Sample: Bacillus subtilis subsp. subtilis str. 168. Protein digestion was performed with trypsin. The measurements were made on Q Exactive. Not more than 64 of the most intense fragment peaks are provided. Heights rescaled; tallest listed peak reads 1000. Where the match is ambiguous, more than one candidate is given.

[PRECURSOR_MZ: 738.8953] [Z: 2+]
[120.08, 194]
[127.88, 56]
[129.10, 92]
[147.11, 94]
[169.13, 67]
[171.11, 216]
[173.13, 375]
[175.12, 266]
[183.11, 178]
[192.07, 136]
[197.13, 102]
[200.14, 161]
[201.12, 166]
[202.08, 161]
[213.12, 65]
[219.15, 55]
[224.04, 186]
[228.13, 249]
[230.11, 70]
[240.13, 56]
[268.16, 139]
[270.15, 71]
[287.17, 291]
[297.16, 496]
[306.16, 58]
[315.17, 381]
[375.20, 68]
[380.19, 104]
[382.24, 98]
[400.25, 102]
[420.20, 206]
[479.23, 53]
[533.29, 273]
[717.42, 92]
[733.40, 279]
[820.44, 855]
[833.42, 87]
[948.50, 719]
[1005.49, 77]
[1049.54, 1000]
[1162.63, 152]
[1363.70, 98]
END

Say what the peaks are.
171.11 (b2), 173.13 (int SL-CO), 175.12 (y1), 183.11 (int SL-H2O), 200.14 (a3), 201.12 (int SL), 202.08 (int GGS), 228.13 (b3), 230.11 (int TQ), 287.17 (a4), 297.16 (b4-H2O), 306.16 (y2), 315.17 (b4), 420.20 (y3), 533.29 (y4), 733.40 (y6), 820.44 (y7), 948.50 (y8), 1049.54 (y9), 1162.63 (y10), 1363.70 (y13)

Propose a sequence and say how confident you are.
LGGSLTQSSILNMR
Match probability: 99%